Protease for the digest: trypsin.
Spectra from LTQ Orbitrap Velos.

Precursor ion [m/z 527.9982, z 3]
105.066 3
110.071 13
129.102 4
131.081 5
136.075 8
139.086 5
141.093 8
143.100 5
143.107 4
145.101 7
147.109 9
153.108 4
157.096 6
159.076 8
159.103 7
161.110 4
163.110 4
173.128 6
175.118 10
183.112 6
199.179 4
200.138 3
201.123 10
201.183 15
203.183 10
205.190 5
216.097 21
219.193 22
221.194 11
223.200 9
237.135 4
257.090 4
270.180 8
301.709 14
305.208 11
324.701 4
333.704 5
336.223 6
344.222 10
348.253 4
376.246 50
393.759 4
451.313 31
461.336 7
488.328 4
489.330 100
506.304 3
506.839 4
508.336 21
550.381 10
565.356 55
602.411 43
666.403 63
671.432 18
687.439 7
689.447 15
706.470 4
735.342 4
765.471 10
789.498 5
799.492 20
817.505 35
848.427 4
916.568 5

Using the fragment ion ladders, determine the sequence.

A neutral mass of 1580.973 Da follows from the precursor at m/z 527.9982 with charge 3+.

y series, C-terminal residue first, counted from water plus a proton (19.018):
y1 451.313: +432.295 = K(+304.21)
y2 508.336: +57.023 = G
y3 565.356: +57.020 = G
y4 666.403: +101.047 = T
y5 765.471: +99.068 = V
Delta (MH+ - last y): 816.51 = a gap of unknown composition

b series, N-terminal end first, starting from the mass of a proton (1.007):
b1 376.246: +375.239 = A with the terminal +304.21
b2 489.330: +113.084 = L/I
b3 602.411: +113.081 = L/I
b4 689.447: +87.036 = S
b5 817.505: +128.058 = Q
b6 916.568: +99.063 = V

The match is [iTRAQ8plex]-AIISQVTGGK[iTRAQ8plex] (calculated mass 1580.971 Da). These steps cannot tell L from I.

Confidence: 0.99
Fragment annotation:
ion	m/z
int. TG-CO	131.08
int. TG	159.08
int. IS-CO	173.13
int. IS-H2O	183.11
int. IS	201.12
int. SQ	216.10
tag ion	305.21
y4-H2O(2+)	324.70
y4(2+)	333.70
a1	348.25
b1	376.25
y1	451.31
a2	461.34
b2	489.33
y2	508.34
y3	565.36
b3	602.41
y4	666.40
b4-H2O	671.43
b4	689.45
y5	765.47
b5-H2O	799.49
b5	817.51
b6	916.57